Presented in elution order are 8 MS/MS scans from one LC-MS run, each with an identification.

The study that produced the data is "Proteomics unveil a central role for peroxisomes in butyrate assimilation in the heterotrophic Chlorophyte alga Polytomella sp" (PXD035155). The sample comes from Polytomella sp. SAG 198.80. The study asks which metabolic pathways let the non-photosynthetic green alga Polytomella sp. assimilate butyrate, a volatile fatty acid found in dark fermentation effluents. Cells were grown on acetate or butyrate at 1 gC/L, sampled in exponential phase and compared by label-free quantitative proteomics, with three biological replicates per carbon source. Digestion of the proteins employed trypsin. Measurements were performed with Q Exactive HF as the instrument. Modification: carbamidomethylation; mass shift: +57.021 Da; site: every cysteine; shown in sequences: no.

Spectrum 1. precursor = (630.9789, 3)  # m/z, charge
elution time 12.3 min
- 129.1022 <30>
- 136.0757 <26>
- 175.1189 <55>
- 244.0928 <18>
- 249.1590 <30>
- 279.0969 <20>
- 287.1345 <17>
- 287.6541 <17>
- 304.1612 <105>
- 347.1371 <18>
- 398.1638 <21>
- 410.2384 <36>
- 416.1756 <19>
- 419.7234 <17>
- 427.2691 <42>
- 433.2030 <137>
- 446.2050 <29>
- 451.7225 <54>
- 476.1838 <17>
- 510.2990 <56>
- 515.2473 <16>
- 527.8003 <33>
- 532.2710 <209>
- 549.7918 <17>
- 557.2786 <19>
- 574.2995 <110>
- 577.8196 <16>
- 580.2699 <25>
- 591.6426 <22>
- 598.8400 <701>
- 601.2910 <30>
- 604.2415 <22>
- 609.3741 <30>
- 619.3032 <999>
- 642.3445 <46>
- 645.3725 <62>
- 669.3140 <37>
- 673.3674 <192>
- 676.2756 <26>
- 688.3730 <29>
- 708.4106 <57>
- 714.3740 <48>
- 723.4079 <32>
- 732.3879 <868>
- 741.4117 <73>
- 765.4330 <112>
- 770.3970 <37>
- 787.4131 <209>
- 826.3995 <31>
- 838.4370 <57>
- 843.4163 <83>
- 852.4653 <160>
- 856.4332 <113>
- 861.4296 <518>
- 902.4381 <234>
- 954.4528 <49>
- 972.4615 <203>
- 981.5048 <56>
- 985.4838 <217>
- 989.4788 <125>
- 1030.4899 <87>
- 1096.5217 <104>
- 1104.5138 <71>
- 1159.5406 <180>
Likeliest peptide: KVAQM[+15.9949]VNDQELSVEER
Certainty: 99%
Precursor error: -0.2 ppm; Matched intensity: 70%; Observed mass: 1889.915 Da; Order taken from the database: K1-Q4
Fragment assignments: 175.1189 y1, 244.0928 internal DQ, 287.1345 y2-NH3, 287.6541 b5++, 304.1612 y2, 347.1371 internal AQM[+15.9949], 410.2384 b4-NH3, 416.1756 y3-NH3, 427.2691 b4, 433.2030 y3, 446.2050 internal VAQM[+15.9949], 451.7225 b8++, 510.2990 b5-CH4SO, 515.2473 y4-NH3, 532.2710 y4, 557.2786 b5-NH3, 574.2995 b5, 580.2699 b10++, 601.2910 y5-H2O, 609.3741 b6-CH4SO, 619.3032 y5, 645.3725 a6, 673.3674 b6, 714.3740 y6-H2O, 723.4079 b7-CH4SO, 732.3879 y6, 787.4131 b7, 838.4370 b8-CH4SO, 843.4163 y7-H2O, 861.4296 y7, 902.4381 b8, 972.4615 y8-NH3, 989.4788 y8, 1030.4899 b9, 1104.5138 y9, 1159.5406 b10

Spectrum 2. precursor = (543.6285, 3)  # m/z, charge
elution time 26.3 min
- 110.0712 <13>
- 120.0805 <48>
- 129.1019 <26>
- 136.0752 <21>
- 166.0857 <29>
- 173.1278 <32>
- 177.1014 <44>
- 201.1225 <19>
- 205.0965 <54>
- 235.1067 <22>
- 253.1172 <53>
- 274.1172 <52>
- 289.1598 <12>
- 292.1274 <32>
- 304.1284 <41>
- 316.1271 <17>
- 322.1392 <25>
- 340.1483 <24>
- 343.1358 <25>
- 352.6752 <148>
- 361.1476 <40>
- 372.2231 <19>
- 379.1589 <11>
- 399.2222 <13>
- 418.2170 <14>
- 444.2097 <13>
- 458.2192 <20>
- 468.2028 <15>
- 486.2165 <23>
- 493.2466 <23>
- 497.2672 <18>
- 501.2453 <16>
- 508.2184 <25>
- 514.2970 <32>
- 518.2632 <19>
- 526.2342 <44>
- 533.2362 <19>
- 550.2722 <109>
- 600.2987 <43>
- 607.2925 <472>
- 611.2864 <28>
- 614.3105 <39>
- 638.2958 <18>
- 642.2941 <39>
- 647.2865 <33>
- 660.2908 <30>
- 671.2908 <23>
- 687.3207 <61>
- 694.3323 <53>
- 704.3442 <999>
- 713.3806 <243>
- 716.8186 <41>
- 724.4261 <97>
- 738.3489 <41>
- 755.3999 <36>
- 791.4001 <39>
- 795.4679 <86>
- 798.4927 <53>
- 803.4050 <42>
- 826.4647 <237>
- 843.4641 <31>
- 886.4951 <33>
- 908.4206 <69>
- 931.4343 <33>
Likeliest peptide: VKEADGILVPGGFGNR
Certainty: 99%
Precursor error: -2.8 ppm; Matched intensity: 62%; Observed mass: 1627.864 Da; Order taken from the database: V1-G6, F13-G14, N15-R16
Fragment assignments: 120.0805 immonium F, 177.1014 internal GF-CO, 205.0965 internal GF, 289.1598 y2, 352.6752 y7++, 399.2222 internal DGIL, 444.2097 internal KEAD, 493.2466 y4, 550.2722 y5, 600.2987 b6, 607.2925 y6, 687.3207 y7-NH3, 704.3442 y7, 713.3806 b7, 803.4050 y8, 826.4647 b8

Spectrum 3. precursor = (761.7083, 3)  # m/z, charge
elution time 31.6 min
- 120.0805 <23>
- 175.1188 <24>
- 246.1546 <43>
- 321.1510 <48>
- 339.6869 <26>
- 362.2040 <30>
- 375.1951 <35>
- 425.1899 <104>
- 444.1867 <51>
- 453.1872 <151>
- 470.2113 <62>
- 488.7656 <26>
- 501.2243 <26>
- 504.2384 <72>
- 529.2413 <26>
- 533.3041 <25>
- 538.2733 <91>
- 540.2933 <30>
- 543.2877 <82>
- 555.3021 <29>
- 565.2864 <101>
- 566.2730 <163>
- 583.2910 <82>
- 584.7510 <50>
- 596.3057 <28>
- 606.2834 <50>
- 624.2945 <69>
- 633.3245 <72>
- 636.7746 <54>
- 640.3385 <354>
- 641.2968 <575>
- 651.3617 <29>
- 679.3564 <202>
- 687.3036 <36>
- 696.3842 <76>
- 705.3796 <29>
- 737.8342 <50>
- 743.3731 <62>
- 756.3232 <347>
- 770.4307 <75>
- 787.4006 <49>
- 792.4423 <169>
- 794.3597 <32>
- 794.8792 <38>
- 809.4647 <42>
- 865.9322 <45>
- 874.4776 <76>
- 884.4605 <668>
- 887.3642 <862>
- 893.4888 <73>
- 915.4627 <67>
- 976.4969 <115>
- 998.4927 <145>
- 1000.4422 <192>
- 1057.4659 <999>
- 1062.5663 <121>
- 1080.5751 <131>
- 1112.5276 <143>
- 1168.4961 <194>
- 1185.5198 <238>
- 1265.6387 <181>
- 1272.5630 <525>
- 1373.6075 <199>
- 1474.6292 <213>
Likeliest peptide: QFGHIILTTSQGIMDHEEAR
Certainty: 99%
Precursor error: -3.6 ppm; Matched intensity: 71%; Observed mass: 2282.103 Da; Order taken from the database: Q1-H4
Fragment assignments: 120.0805 immonium F, 175.1188 y1, 246.1546 y2, 321.1510 y5++, 339.6869 b6-H2O++, 375.1951 y3, 444.1867 y7++, 453.1872 b4-NH3, 470.2113 b4, 504.2384 y4, 529.2413 y9++, 555.3021 a5, 565.2864 b5-H2O, 566.2730 b5-NH3, 583.2910 b5, 584.7510 y10-NH3++, 633.3245 b12-H2O++, 636.7746 y11++, 641.2968 y5, 679.3564 b6-NH3, 687.3036 y12++, 696.3842 b6, 737.8342 y13++, 756.3232 y6, 792.4423 b7-NH3, 794.3597 y14++, 809.4647 b7, 887.3642 y7, 893.4888 b8-NH3, 1000.4422 y8, 1057.4659 y9, 1080.5751 b10-H2O, 1168.4961 y10-NH3, 1185.5198 y10, 1265.6387 b12-H2O, 1272.5630 y11, 1373.6075 y12, 1474.6292 y13

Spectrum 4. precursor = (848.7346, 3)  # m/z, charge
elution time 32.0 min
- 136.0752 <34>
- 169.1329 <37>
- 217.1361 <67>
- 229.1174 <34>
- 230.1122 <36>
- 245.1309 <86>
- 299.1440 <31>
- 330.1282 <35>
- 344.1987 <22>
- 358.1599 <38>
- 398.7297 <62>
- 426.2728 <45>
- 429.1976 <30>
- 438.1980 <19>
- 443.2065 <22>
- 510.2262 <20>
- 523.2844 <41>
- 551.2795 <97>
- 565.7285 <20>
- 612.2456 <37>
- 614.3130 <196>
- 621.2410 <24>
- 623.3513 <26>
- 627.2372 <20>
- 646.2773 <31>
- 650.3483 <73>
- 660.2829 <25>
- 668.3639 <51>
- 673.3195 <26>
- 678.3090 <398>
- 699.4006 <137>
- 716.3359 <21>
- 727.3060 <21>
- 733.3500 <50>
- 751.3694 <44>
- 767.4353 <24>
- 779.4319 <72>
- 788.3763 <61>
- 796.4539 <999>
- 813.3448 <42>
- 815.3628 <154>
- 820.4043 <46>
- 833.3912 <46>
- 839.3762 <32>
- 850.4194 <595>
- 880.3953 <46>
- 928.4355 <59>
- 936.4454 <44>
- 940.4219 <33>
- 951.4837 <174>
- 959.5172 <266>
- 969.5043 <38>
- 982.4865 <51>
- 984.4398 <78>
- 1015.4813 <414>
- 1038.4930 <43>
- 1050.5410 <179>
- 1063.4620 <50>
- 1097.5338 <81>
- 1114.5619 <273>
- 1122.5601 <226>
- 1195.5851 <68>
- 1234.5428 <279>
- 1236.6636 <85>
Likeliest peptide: LMVEEAINDDNSVVSLHPATM[+15.9949]DK
Certainty: 90%
Precursor error: -2.5 ppm; Matched intensity: 34%; Observed mass: 2543.182 Da; Order taken from the database: L1-M2, E4-A6, I7-D9, D10-V13, V14-L16, T20-K23
Fragment assignments: 217.1361 a2, 245.1309 b2, 330.1282 internal EEA, 344.1987 b3, 358.1599 internal VEE, 429.1976 internal VEEA, 510.2262 y4, 614.3130 y6-CH4SO, 673.3195 b6, 678.3090 y6, 751.3694 y7-CH4SO, 815.3628 y7, 936.4454 y17++, 951.4837 y9-CH4SO, 982.4865 b18++, 1015.4813 b9, 1097.5338 y10-NH3, 1114.5619 y10, 1236.6636 y12-CH4SO

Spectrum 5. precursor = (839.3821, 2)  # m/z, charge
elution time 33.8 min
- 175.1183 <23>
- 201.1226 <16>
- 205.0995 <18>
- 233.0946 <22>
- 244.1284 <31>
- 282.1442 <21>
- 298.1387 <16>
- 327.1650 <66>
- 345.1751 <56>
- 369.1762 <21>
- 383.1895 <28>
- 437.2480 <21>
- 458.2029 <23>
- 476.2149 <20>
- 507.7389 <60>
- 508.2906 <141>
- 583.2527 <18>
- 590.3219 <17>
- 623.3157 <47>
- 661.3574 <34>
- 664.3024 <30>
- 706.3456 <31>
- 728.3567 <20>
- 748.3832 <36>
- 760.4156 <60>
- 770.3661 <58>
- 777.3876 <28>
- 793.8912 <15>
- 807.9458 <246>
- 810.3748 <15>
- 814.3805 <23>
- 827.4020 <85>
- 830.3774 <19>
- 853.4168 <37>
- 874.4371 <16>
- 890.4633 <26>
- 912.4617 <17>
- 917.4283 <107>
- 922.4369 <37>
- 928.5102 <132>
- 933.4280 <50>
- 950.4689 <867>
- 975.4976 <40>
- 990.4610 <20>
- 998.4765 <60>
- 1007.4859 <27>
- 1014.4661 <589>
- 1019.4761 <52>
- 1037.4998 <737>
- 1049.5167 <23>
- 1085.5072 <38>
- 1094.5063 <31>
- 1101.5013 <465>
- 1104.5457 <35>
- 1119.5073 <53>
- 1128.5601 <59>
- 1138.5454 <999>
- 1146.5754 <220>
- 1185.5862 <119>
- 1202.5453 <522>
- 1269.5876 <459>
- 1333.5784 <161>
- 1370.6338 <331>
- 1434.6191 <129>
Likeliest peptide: AAVSM[+15.9949]TSPFM[+15.9949]DAYVR
Certainty: 99%
Precursor error: -2.5 ppm; Matched intensity: 61%; Observed mass: 1676.750 Da; Order taken from the database: A1-M5, F9-M10, Y13-V14
Fragment assignments: 175.1183 y1, 437.2480 y3, 458.2029 b5-H2O, 476.2149 b5, 507.7389 y8++, 508.2906 y4, 623.3157 y5, 664.3024 b7, 706.3456 y6-CH4SO, 830.3774 p-H2O++, 853.4168 y7-CH4SO, 917.4283 y7, 950.4689 y8-CH4SO, 1014.4661 y8, 1037.4998 y9-CH4SO, 1101.5013 y9, 1138.5454 y10-CH4SO, 1202.5453 y10

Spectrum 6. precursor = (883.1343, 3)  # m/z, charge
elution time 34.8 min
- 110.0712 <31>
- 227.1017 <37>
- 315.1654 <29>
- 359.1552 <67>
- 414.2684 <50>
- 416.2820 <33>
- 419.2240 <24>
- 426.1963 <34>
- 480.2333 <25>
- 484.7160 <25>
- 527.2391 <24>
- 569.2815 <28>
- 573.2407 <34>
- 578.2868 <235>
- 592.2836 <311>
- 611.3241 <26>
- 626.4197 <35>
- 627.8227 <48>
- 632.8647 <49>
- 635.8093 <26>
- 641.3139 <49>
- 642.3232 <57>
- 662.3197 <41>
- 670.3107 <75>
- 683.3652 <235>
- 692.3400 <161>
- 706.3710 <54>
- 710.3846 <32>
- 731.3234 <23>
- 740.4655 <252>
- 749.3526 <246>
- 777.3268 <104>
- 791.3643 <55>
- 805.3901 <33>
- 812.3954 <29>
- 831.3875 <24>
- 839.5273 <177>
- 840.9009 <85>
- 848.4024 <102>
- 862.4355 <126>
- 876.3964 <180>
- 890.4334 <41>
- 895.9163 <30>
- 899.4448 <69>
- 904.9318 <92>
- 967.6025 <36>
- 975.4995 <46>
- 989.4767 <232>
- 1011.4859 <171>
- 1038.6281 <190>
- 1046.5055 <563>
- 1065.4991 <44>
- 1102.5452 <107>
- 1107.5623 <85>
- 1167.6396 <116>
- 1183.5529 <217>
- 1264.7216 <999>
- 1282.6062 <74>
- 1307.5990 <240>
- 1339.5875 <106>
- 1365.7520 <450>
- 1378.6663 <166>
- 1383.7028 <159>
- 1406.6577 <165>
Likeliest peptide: FSGGSHGFVIGHVTPEAQVGGPIGLVK
Certainty: 99%
Precursor error: -4.1 ppm; Matched intensity: 63%; Observed mass: 2646.381 Da; Order taken from the database: F1-H6, G7-F8, P15-E16, P22-I23, G24-K27
Fragment assignments: 110.0712 immonium H, 227.1017 internal PE, 416.2820 y4, 426.1963 internal PEAQ, 573.2407 b6, 592.2836 b12++, 626.4197 y6, 632.8647 y13++, 692.3400 b14++, 740.4655 y8, 777.3268 b8, 805.3901 b16++, 839.5273 y9, 840.9009 b17++, 848.4024 a9, 876.3964 b9, 895.9163 b18-H2O++, 904.9318 b18++, 967.6025 y10, 989.4767 b10, 1011.4859 b21++, 1038.6281 y11, 1046.5055 b11, 1107.5623 b23-H2O++, 1183.5529 b12, 1264.7216 y13, 1365.7520 y14, 1383.7028 b14

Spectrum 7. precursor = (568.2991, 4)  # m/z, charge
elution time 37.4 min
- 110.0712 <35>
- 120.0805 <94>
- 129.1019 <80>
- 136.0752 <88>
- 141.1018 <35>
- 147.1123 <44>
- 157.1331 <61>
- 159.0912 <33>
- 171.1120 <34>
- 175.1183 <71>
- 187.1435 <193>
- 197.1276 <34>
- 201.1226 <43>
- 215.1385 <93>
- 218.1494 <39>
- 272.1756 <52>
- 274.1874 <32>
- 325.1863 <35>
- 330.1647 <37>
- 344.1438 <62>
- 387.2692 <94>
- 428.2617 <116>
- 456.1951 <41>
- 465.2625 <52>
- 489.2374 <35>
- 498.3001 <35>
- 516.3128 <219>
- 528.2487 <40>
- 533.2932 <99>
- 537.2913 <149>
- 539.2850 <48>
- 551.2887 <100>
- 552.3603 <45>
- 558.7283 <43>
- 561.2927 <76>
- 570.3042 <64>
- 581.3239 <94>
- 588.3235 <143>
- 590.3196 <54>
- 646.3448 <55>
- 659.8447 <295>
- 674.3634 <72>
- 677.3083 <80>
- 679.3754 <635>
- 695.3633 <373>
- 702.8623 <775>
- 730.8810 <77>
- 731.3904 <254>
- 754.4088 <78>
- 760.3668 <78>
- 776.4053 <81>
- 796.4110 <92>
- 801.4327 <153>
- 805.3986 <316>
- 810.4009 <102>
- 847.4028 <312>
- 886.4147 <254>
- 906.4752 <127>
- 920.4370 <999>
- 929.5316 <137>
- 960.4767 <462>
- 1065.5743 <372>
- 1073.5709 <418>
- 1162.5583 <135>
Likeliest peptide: KVAGPVVVADHMGGAAMYELVR
Certainty: 90%
Precursor error: -1.7 ppm; Matched intensity: 25%; Observed mass: 2269.167 Da; Order taken from the database: K1-V6, V8-G14
Fragment assignments: 110.0712 immonium H, 136.0752 immonium Y, 141.1018 b3-H2O++, 175.1183 y1, 274.1874 y2, 325.1863 internal VAGP, 387.2692 y3, 498.3001 y4-H2O, 516.3128 y4, 552.3603 b6, 581.3239 internal PVVVAD, 659.8447 b14++, 679.3754 y5, 695.3633 b15++, 730.8810 b16++, 796.4110 b17++, 810.4009 y15++

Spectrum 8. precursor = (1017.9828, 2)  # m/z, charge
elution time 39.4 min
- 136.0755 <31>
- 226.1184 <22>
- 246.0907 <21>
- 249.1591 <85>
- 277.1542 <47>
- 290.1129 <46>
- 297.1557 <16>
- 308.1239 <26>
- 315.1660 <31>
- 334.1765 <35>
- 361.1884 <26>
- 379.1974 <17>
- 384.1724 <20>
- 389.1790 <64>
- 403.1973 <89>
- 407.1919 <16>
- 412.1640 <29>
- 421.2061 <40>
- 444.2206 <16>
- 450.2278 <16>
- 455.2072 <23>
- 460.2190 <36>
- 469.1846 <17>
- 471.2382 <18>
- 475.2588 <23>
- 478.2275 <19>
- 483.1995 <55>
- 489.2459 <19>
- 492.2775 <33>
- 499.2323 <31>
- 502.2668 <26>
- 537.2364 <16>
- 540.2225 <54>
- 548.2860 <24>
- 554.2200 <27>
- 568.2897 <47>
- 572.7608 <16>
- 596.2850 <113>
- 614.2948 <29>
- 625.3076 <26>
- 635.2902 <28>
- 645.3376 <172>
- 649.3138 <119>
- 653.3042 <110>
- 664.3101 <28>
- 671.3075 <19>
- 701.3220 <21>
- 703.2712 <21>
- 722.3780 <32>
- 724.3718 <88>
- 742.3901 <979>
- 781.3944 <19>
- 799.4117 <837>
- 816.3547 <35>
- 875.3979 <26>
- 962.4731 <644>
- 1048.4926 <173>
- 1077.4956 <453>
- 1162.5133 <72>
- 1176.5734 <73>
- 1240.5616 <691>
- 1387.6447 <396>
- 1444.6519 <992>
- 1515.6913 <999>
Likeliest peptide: IYGSVAGFYDYGPPGCAIK
Certainty: 99%
Precursor error: -2.3 ppm; Matched intensity: 82%; Observed mass: 2033.951 Da; Order taken from the database: I1-Y2, G15-K19
Fragment assignments: 136.0755 immonium Y, 249.1591 a2, 277.1542 b2, 290.1129 internal YGS-H2O, 308.1239 internal YGS, 315.1660 internal GSVA, 334.1765 b3, 403.1973 b4-H2O, 407.1919 internal YGSV, 412.1640 internal PPGC, 421.2061 b4, 483.1995 internal PPGCA, 499.2323 internal PGCAI, 502.2668 b5-H2O, 548.2860 y5, 596.2850 internal PPGCAI, 645.3376 y6, 742.3901 y7, 799.4117 y8, 962.4731 y9, 1077.4956 y10, 1240.5616 y11, 1387.6447 y12, 1444.6519 y13, 1515.6913 y14